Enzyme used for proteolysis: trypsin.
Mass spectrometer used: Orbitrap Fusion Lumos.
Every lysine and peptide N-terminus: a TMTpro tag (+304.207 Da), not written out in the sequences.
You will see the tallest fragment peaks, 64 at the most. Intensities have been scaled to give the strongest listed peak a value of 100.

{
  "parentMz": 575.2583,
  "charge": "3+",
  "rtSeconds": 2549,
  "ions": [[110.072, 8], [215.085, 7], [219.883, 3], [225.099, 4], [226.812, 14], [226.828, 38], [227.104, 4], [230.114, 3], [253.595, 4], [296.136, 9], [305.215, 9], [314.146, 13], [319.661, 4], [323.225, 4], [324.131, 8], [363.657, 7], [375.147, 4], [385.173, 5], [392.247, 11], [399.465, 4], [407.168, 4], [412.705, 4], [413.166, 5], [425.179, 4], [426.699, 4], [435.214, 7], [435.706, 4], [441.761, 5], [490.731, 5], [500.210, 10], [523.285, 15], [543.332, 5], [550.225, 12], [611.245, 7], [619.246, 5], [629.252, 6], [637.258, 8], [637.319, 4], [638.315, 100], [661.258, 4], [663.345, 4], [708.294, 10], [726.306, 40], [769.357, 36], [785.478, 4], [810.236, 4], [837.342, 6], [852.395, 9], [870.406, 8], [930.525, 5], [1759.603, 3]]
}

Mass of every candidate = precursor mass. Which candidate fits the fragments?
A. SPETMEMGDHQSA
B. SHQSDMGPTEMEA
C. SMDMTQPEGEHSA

Choice C (SMDMTQPEGEHSA). Count of matched b and y ions: 1 for A, 1 for B and 10 for C.

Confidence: almost certain
Peak assignments:
  110.072 immonium H
  225.099 int HS
  227.104 int PE
  230.114 int TQ
  296.136 y(3)-H2O
  305.215 tag ion
  314.146 y(3)
  324.131 int GEH
  363.657 y(7)++
  392.247 b(1)
  413.166 int PEGE
  425.179 y(4)-H2O
  500.210 y(5)
  523.285 b(2)
  550.225 int PEGEH
  611.245 y(6)-H2O
  629.252 y(6)
  637.258 int PEGEHS
  638.315 b(3)
  708.294 y(7)-H2O
  726.306 y(7)
  769.357 b(4)
  837.342 y(8)-NH3
  852.395 b(5)-H2O
  870.406 b(5)